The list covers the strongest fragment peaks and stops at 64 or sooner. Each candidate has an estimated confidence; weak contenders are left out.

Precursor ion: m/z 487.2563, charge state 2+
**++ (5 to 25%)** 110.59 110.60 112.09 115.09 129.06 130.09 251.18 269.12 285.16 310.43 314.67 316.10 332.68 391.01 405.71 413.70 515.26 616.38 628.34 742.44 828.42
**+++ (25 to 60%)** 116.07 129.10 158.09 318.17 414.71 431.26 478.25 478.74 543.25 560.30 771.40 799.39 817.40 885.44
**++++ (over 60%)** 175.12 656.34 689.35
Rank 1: AGREELE[Methyl]R [fairly confident, 90%]
Modifications: methylation on E7 | Chemical formula: C39H68N14O15 | Error: -0.8 ppm | Intensity explained: 66% | From protein: Cytochrome b-c1 complex subunit 8, mitochondrial (QCR8, P08525) | Residues: 84-91 | Species: Saccharomyces cerevisiae | Measured neutral mass: 972.498 Da
Assigned peaks: 112.09: imm. R-17, 129.06: b2, 158.09: y1-17, 175.12: y1, 285.16: b3, 318.17: y2, 414.71: y6-17^2, 431.26: y3, 478.25: p-18^2, 478.74: p-17^2, 543.25: b5, 560.30: y4, 628.34: a6, 656.34: b6, 689.35: y5, 771.40: a7, 799.39: b7, 828.42: y6-17, 885.44: y7-17

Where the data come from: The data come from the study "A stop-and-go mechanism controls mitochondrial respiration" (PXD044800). The sample was obtained from Saccharomyces cerevisiae. Sample details: material: mitochondria. Proteins were proteolysed with trypsin. Tandem mass spectra were obtained on Orbitrap Exploris 480.